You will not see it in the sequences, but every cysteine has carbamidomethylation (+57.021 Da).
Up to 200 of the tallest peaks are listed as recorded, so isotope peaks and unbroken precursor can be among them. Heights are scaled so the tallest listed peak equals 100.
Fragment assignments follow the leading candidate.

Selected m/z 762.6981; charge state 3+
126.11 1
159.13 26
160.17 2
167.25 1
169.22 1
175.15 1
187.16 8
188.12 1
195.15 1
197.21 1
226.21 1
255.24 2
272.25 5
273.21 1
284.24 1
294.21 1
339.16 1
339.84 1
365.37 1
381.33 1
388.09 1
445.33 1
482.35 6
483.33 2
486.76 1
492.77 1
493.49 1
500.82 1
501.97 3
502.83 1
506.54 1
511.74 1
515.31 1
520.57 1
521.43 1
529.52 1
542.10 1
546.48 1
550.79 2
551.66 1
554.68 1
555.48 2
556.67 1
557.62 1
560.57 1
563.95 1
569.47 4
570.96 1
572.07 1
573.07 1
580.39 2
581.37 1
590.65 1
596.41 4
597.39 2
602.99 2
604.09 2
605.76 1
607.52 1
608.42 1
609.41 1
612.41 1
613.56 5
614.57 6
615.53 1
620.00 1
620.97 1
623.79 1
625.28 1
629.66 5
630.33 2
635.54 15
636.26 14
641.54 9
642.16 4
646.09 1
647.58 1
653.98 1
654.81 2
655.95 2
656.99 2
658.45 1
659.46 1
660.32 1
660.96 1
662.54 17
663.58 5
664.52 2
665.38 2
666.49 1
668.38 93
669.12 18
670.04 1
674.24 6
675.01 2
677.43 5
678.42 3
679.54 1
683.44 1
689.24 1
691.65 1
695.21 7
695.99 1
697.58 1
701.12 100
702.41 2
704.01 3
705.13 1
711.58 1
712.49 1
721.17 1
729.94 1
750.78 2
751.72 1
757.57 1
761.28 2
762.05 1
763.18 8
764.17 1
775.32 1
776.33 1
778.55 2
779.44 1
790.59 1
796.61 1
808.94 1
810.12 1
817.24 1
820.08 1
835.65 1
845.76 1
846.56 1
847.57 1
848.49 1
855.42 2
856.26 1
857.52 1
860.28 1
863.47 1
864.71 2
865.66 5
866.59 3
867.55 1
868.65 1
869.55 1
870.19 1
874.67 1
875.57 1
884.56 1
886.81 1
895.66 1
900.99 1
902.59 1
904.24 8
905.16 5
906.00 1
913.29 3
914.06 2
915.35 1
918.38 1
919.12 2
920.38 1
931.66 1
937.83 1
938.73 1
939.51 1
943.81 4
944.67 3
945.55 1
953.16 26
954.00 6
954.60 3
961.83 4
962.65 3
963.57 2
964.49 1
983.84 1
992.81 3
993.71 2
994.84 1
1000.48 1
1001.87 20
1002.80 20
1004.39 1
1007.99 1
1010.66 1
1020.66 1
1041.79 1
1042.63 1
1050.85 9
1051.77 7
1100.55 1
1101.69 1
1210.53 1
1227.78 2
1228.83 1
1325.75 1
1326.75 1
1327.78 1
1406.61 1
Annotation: y18+++ or y19-H3PO4+++ = 701.12, y17+++ or y18-H3PO4+++ = 668.38, a2 = 159.13, y17-H3PO4++ = 953.16, y17++ or y18-H3PO4++ = 1001.87, b12++ = 662.54, y16+++ = 636.26, y18++ = 1050.85, b2 = 187.16, y4 = 482.35, y11-H3PO4++ = 614.57, y2 = 272.25, b12-H3PO4++ = 613.56, y8-H3PO4 = 865.66, y5 = 596.41, y9-H3PO4++ = 501.97, y8-H3PO4 iso1 = 866.59, y7-H3PO4 = 778.55, y9++ = 550.79, y4 iso1 = 483.33, y7-H3PO4 iso1 = 779.44
Best candidate: SVPPVARSS(ph)PQHSLS(ph)NPLPR - weak, 45%; or SVPPVARSS(ph)PQHS(ph)LSNPLPR - very weak, 25%; or SVPPVARS(ph)SPQHSLS(ph)NPLPR - very weak, 15%; or SVPPVARS(ph)SPQHS(ph)LSNPLPR - very weak, 10%

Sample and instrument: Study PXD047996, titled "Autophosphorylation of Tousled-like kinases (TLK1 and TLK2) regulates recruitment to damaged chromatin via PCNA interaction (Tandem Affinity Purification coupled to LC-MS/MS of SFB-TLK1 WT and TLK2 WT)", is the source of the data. The sample originates from Homo sapiens. Spectrometer: Orbitrap Fusion. Low-resolution MS/MS; allow 0.5 m/z on fragment masses.